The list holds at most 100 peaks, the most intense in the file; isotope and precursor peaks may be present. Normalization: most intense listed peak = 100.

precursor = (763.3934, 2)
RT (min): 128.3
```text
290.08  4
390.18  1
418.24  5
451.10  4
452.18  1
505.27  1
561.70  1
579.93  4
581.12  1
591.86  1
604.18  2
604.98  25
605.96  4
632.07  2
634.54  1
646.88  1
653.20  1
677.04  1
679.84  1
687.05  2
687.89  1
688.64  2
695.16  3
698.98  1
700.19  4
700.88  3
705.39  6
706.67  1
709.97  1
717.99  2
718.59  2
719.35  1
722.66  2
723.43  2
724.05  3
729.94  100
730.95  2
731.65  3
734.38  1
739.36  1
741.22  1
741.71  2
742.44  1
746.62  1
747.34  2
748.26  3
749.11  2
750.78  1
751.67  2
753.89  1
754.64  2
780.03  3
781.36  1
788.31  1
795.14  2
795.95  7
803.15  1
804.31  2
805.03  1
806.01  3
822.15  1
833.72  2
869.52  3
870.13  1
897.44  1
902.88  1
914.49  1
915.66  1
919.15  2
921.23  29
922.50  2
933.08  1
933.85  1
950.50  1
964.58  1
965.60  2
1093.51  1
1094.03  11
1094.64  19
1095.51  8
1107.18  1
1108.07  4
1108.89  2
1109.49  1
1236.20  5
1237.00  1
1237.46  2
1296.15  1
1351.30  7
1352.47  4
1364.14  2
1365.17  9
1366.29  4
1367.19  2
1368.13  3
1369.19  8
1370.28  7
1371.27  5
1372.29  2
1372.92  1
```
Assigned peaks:
| m/z | ion |
|---|---|
| 290.08 | y(2)+ +DR |
| 604.98 | y(4)+ +WE |
| 1108.07 | y(9)+ |
| 705.39 | b(4)+ |
| 921.23 | b(6)+ +TD |
| 1236.20 | b(8)+ +WE |
| 1351.30 | b(9)+ +D |
| 605.96 | y(4)+ M+1 |
| 1108.89 | y(9)+ M+1 |
| 1352.47 | b(9)+ M+1 |
Possible sequences:
#1 (tmtpro)-LSSITDWEDR (0.99)
Modified residues: a TMTpro tag on the N-terminus
Elemental formula: C60[13C]7H105N15[15N]2O23
Calculated monoisotopic mass: 1524.7745 Da
Error: -1.5 ppm
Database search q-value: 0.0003
Observed mass: 1524.772 Da

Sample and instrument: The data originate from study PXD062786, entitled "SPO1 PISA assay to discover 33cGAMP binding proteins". The material is from Bacillus phage SPO1. Sample details: material: phage-infected cell lysate; extract: soluble protein after heat treatment (PISA); multiplexed conditions: buffer control, 3′3′-cGAMP 200 µM, 3′3′-cGG 200 µM; heat gradient 48–58 °C. Digested with trypsin. Instrument: Orbitrap Eclipse; fragmentation: CID. MS2 resolution: low (0.5 m/z tolerance).